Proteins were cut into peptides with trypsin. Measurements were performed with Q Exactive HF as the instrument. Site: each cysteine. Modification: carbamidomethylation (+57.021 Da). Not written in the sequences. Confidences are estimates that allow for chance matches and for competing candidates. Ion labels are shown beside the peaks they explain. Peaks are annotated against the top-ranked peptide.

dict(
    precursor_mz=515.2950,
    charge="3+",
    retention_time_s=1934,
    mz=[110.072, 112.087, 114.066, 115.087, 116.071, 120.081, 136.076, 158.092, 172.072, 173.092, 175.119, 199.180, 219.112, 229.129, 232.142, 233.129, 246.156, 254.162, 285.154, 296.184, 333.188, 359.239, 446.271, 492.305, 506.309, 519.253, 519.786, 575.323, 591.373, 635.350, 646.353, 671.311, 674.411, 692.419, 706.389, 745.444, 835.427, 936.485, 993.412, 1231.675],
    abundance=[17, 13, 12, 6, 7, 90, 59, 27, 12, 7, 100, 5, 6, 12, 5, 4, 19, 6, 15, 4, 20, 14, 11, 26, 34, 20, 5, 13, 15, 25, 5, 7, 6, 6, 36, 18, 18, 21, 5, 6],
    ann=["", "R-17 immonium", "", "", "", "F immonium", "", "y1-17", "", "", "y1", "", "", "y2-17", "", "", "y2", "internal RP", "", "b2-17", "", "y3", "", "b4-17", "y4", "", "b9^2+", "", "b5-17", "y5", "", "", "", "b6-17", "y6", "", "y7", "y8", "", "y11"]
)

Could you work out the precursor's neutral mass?
Taking the proton mass 1.00728 off the m/z and then multiplying by 3 gives 1542.863 Da.

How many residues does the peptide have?
The peptide is 13 residues long.

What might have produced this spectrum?
RRPVVTEAEFLAR (99%)

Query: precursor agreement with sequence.
The calculated value is m/z 515.2950, and the resulting error is +0.1 ppm.

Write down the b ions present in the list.
b9.

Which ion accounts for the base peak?
The peak at m/z 175.119 is assigned to y1, which represents the last residue (R), charge 1+.

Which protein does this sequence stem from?
Ribonuclease E (MTE01_24760, A0A4Y3QN24, Microbacterium testaceum), residues 242 to 254; the same sequence is also encoded elsewhere (other genes: 7).